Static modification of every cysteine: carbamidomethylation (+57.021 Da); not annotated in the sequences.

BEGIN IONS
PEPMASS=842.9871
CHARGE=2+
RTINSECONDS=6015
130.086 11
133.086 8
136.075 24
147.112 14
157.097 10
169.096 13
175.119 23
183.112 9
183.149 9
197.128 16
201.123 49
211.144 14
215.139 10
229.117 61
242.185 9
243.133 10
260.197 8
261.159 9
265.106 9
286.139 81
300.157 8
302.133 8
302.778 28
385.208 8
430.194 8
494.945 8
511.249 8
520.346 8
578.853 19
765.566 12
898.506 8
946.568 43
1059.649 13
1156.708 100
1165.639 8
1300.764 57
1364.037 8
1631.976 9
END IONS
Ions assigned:
130.086	y1-NH3
147.112	y1
157.097	GV internal
183.149	PL-CO internal
201.123	a2
211.144	PL internal
229.117	b2
242.185	y2-H2O
260.197	y2
261.159	FI internal
286.139	b3
385.208	b4
511.249	b6-H2O
520.346	y4
578.853	y11++
946.568	y9
1059.649	y10
1156.708	y11
1300.764	y13
Match: DLGVGSPLGANLAFILK
Assignment confidence: very strong
Other contenders: none in contention
Modified residues: none
Precursor error: +2.2 ppm
Observed mass: 1683.960 Da

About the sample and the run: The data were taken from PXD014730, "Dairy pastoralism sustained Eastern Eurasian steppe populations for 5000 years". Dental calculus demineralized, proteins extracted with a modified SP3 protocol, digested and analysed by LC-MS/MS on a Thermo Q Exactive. Sample conditions: organism: Homo sapiens (ancient); material: dental calculus; extract: demineralized, SP3 protein extraction. The peptides come from proteins digested with trypsin. The instrument used was Q Exactive.